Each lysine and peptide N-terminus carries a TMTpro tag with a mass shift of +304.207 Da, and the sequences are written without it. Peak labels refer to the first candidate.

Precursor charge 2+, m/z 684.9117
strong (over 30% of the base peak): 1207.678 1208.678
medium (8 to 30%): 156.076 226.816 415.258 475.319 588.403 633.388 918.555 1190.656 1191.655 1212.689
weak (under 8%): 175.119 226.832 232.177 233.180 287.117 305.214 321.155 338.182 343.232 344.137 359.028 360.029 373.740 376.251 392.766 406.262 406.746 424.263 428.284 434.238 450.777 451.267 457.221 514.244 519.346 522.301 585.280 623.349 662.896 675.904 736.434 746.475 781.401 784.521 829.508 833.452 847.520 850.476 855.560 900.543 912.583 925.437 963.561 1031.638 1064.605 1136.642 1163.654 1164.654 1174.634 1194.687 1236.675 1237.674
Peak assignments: y1 at 175.119; whole tag at 305.214; y2-NH3 at 321.155; y2 at 338.182; b1 at 406.262; y3-NH3 at 434.238; y3 at 451.267; b2 at 519.346; y4 at 522.301; y5 at 623.349; b3 at 633.388; precursor-H2O(2+) at 675.904; y6 at 736.434; b4 at 746.475; b5-H2O at 829.508; y7-NH3 at 833.452; b5 at 847.520; y7 at 850.476; b6-H2O at 900.543; b6 at 918.555; y8 at 963.561; b7 at 1031.638
Proposed peptide: TLNLTALYR (0.99)
PTMs: only the fixed ones
Theoretical neutral mass: 1367.8097 Da
Precursor error: -0.7 ppm
Share of listed intensity explained: 21%
Backbone bonds with an ion: 8 of 8
Observed mass: 1367.809 Da
Order not fixed by the main ion series: none

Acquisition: Enzyme: trypsin. These spectra were measured on Orbitrap Fusion Lumos.